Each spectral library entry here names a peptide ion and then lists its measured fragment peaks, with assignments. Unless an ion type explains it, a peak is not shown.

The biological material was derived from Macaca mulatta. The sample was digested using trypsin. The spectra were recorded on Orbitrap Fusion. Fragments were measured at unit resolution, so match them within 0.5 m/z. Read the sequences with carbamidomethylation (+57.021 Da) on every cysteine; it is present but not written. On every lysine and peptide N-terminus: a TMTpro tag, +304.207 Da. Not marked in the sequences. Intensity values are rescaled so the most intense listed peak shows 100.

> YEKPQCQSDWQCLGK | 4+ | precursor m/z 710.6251
508.4; 100 = y2 | 515.4; 32 = b3^2 | 621.5; 25 = y3 | 509.3; 22 = y2+i | 781.6; 20 = y4 | 451.4; 17 = y1 | 873.0; 16 = b9^2 | 771.9; 15 = b7^2 | 1030.1; 10 = b11^2 | 966.1; 8 = b10^2
622.5; 7 = y3+i | 391.3; 6 = y4^2
ID confidence: 99%

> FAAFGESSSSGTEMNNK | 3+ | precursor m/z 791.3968
679.5; 100 = y3 | 773.0; 74 = b13-18^2 | 810.5; 70 = y4 | 565.4; 62 = y2 | 451.4; 53 = y1 | 927.6; 50 = b6 | 741.5; 46 = b4 | 1101.6; 34 = b8 | 594.4; 31 = b3 | 847.4; 29 = b14^2
1188.7; 28 = b9 | 1014.6; 27 = b7 | 939.5; 25 = y5 | 708.4; 25 = b12-18^2 | 1275.7; 24 = b10 | 680.5; 24 = y3+i | 717.4; 23 = b12^2 | 838.4; 23 = b14-18^2 | 662.5; 23 = y3-17 | 629.3; 23 = b10-18^2
585.8; 21 = b9-18^2 | 1097.7; 21 = y7 | 811.5; 21 = y4+i | 542.4; 20 = b8-18^2 | 636.3; 20 = y9^2 | 592.9; 18 = y8^2 | 742.5; 16 = b4+i | 549.3; 16 = y7^2 | 928.5; 15 = b6+i
ID confidence: 99%

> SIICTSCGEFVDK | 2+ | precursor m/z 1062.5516
1674.9; 100 = b12+i | 1673.9; 84 = b12 | 451.3; 60 = y1 | 618.5; 41 = b3 | 566.3; 40 = y2 | 1506.8; 32 = y10 | 1312.7; 31 = b9 | 1558.9; 29 = b11 | 1245.7; 28 = y8 | 812.5; 25 = y4
1313.7; 25 = b9+i | 1619.8; 25 = y11 | 1459.8; 24 = b10 | 998.6; 22 = y6 | 505.4; 21 = b2 | 778.5; 21 = b4 | 1246.7; 20 = y8+i | 1460.8; 18 = b10+i | 1346.8; 18 = y9 | 1620.9; 16 = y11+i
665.4; 15 = y3 | 999.7; 15 = y6+i | 879.6; 15 = b5 | 567.3; 14 = y2+i | 392.3; 13 = b1
ID confidence: 99%